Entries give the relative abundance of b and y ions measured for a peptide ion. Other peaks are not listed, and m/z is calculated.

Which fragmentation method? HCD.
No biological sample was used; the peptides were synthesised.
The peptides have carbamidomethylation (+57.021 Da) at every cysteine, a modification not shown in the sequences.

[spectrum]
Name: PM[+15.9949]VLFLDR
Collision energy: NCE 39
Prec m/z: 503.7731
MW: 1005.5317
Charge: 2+
Mass	relative abundance	annotation
175.119	999	y1
245.095	657	b2
290.146	42	y2
344.164	201	b3
403.230	154	y3
457.248	27	b4
550.298	402	y4
604.316	32	b5
663.382	371	y5
762.451	703	y6
909.486	93	y7

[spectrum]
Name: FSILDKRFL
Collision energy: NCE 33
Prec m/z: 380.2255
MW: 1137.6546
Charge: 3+
Mass	relative abundance	annotation
132.102	20	y1
235.108	41	b2
279.170	24	y2
282.187	40	y4^2
339.700	112	y5^2
396.242	273	y6^2
435.271	123	y3
452.784	56	y7^2
496.300	115	y8^2
563.366	999	y4
678.393	774	y5
791.477	732	y6
904.561	10	y7

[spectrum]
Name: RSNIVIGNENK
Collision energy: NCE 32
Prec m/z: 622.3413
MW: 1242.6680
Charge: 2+
Mass	relative abundance	annotation
147.113	464	y1
261.156	742	y2
285.672	76	b5^2
342.214	43	b6^2
358.183	86	b3
390.198	71	y3
471.267	320	b4
492.267	88	b9^2
504.241	63	y4
561.263	466	y5
570.336	854	b5
674.347	223	y6
683.420	999	b6
740.441	358	b7
773.415	105	y7
854.484	529	b8
886.499	23	y8
983.527	781	b9
1000.542	60	y9
1097.570	368	b10

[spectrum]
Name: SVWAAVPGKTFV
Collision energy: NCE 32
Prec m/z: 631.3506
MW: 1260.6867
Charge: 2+
Mass	relative abundance	annotation
118.086	25	y1
187.108	67	b2
265.155	30	y2
324.689	10	y6^2
373.187	160	b3
444.224	164	b4
494.297	45	y4
515.261	139	b5
551.319	39	y5
614.330	48	b6
648.372	999	y6
747.440	149	y7
818.477	83	y8
889.514	66	y9
997.547	24	b10
1075.594	13	y10
1144.615	6	b11

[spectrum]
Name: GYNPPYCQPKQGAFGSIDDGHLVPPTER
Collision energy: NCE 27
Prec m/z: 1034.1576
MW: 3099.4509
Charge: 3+
Mass	relative abundance	annotation
175.119	73	y1
221.092	80	b2
335.135	143	b3
432.188	33	b4
474.767	46	y8^2
502.262	37	y4
560.791	56	y10^2
599.315	999	y5
674.846	25	y12^2
692.304	23	b6
698.383	183	y6
811.467	132	y7
820.407	32	y15^2
980.393	29	b8
1005.548	69	y9
1061.040	98	y20^2
1120.575	32	y10
1145.503	28	b21^2
1235.601	64	y11
1251.579	88	b23^2
1335.142	61	y24^2
1383.669	48	y25^2

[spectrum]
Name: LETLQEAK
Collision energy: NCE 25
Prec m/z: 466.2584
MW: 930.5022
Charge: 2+
Mass	relative abundance	annotation
147.113	22	y1
218.150	55	y2
243.134	408	b2
294.671	2	y5^2
344.182	49	b3
345.195	22	y6^2
347.193	36	y3
409.716	2	y7^2
475.251	88	y4
585.324	3	b5
588.335	115	y5
689.383	999	y6
714.367	2	b6
785.404	2	b7
818.425	233	y7